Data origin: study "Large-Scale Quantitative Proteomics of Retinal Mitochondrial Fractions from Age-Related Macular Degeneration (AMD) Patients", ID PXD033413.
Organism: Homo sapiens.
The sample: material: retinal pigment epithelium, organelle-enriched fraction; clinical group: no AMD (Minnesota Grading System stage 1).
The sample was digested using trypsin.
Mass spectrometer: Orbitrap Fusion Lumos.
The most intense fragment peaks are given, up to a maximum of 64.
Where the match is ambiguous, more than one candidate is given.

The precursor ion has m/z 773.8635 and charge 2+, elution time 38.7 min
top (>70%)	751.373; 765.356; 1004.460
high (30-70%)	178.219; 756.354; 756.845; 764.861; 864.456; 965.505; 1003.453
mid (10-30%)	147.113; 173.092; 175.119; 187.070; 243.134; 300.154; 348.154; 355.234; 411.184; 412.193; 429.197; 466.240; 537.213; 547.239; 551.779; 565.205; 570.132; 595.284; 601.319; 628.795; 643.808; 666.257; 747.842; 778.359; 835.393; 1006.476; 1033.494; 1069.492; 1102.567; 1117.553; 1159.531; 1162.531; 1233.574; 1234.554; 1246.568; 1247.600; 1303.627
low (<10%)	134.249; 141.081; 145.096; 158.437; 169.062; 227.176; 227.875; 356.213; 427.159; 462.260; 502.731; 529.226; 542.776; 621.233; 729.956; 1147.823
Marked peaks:
- 175.119: y(1)
- 427.159: b(4)-H2O
- 466.240: y(4)
- 542.776: y(10)-H2O++
- 551.779: y(10)++
- 565.205: b(5)-NH3
- 595.284: y(5)
- 643.808: y(12)-NH3++
- 751.373: y(7)
- 764.861: precursor-H2O++
- 765.356: precursor-NH3++
- 864.456: y(8)
- 965.505: y(9)
- 1102.567: y(10)
- 1303.627: y(12)
Possible sequences:
#1 QDSNHTIGVEFGSR | secure, 99%
Mods: none; Explained intensity: 39%; Cleavages seen: 8 of 13; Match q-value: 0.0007; From protein: Ras-related protein Rab-4B (RAB4B, P61018); Location: 35-48; Measured neutral mass: 1545.712 Da; Residues whose order the peaks leave open: Q1-D2, S3-N4, G8-V9, F11-S13